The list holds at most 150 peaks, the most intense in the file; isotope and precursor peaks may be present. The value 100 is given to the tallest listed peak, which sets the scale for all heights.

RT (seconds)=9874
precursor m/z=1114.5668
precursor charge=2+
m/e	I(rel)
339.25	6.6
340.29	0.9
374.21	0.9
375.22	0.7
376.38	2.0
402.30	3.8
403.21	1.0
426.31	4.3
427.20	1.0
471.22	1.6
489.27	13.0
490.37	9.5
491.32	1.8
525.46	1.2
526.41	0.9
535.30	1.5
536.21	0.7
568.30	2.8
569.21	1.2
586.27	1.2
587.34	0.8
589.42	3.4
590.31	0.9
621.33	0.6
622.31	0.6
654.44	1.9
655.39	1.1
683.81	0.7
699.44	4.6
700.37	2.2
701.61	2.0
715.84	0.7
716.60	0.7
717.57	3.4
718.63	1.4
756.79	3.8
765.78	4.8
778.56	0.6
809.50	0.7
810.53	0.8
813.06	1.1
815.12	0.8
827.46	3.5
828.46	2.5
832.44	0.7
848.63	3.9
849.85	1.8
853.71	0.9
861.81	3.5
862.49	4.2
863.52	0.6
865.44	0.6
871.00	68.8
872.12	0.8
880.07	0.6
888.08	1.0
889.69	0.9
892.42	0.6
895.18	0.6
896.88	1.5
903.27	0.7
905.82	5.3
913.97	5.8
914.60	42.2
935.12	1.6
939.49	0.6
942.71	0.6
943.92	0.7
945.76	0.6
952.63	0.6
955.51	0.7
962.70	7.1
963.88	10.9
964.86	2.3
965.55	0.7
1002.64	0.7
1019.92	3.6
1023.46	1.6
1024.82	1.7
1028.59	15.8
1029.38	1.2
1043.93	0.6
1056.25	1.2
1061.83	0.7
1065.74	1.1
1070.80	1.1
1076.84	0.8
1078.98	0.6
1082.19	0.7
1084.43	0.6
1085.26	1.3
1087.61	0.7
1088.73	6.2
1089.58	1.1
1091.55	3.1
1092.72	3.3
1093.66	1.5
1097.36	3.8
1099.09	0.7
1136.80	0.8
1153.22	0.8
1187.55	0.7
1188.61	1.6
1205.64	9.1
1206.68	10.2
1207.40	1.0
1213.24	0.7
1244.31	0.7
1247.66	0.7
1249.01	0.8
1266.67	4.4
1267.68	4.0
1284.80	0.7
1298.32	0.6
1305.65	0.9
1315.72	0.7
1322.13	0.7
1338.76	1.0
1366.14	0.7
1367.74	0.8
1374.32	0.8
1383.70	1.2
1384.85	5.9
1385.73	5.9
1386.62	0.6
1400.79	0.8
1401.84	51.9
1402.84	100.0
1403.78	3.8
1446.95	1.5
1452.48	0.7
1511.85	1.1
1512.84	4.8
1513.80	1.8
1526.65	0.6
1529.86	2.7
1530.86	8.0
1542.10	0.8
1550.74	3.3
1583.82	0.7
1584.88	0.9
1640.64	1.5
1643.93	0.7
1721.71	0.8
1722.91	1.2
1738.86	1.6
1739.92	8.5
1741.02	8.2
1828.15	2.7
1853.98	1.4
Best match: (ac)-MEVSPLQPVNENMQVNK(tmt)
Certainty: 99%
PTMs: acetylation on the N-terminus and a TMT 6/10/11-plex tag on K17
Monoisotopic mass: 2227.1180 Da
Error: +0.5 ppm
Matched intensity: 33%
Bond coverage: 13 of 16
Source protein: DNA topoisomerase 2-alpha (TOP2A, P11388)
Protein positions: 1-17
Precursor neutral mass: 2227.119 Da
Assignments:
376.38: y1
402.30: b3
403.21: b3 isotope
489.27: b4
490.37: y2
491.32: y2 isotope
568.30: b5-H2O
569.21: b5-H2O isotope
589.42: y3
590.31: y3 isotope
699.44: b6
700.37: b6 isotope
717.57: y4
718.63: y4 isotope
827.46: b7
848.63: y5
913.97: y14^2
962.70: y6
963.88: y15^2
1091.55: y7
1205.64: y8
1266.67: b11
1267.68: b11 isotope
1384.85: y10-NH3
1385.73: y10-NH3 isotope
1401.84: y10
1512.84: y11-NH3
1513.80: y11-NH3 isotope
1529.86: y11
1739.92: y13
1741.02: y13 isotope

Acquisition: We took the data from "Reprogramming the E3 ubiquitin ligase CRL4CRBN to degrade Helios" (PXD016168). Species sampled: Homo sapiens. The sample: run type: fraction series; strain: Jurkat; material: cells; health: T-cell acute lymphoblastic leukemia cell line; time: 4 hours; tmt channels: vehicle (DMSO) x3, ALV1 1 µM, ALV2 1 µM; fraction: 21. The digest was prepared with trypsin. Fragment spectra were generated by CID and measured on Orbitrap Fusion Lumos. Low-resolution MS/MS; allow 0.5 m/z on fragment masses.